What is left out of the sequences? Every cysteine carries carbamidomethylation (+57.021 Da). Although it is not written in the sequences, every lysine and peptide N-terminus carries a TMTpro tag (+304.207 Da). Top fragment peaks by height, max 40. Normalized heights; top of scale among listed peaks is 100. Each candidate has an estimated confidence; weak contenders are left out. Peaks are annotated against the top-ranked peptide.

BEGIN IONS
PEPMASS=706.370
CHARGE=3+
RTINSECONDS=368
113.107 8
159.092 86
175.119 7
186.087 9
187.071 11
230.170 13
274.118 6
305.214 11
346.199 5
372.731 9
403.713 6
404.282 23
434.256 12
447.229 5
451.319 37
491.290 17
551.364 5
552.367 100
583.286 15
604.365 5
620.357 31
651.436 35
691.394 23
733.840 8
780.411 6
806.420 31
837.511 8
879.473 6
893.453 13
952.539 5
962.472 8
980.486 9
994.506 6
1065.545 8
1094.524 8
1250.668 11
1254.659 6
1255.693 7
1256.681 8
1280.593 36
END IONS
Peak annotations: immonium W 159.092, internal-NA 186.087, internal-AD 187.071, cleaved tag 305.214, b1 404.282, y1 451.319, y2 552.367, b3 620.357, y3 651.436, b4 691.394, b5 806.420, y4 837.511, b6 893.453, y5 952.539, b7-H2O 962.472, b7 980.486, b8 1094.524, b10 1280.593
Candidate sequences:
- VSEADSSNADWVTK (confidence 99%)
Modifications: only the fixed ones
Monoisotopic mass: 2116.0934 Da
Explained intensity: 73%
Cleavages seen: 12 of 13
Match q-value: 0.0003
Order not fixed by the main ion series: S2-E3

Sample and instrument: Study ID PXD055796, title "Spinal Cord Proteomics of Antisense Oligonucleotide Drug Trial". The sample under study is from Homo sapiens. Sample conditions: run type: fraction series; material: spinal cord tissue; extract: high-pH reversed-phase peptide fraction; fraction: 62. Proteins were cut into peptides with trypsin. Data were collected with HCD fragmentation on Orbitrap Astral.